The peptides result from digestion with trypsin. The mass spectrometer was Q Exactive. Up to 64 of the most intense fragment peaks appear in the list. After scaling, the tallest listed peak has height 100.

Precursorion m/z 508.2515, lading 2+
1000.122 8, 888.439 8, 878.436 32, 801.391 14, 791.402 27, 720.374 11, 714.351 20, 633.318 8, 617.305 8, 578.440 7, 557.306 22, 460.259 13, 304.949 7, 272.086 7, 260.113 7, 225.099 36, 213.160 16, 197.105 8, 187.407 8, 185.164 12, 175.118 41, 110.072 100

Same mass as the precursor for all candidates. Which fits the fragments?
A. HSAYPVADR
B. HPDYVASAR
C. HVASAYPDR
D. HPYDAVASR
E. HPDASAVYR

Selected: A, HSAYPVADR. Compare the matched b and y ions: 7 for A, 2 for B, 2 for C, 2 for D and 2 for E.

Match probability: 99%
Labelled peaks: imm H = 110.072; y1+ = 175.118; a2+ = 197.105; b2+ = 225.099; y4+ = 460.259; y5+ = 557.306; y6+ = 720.374; y7+ = 791.402; y8+ = 878.436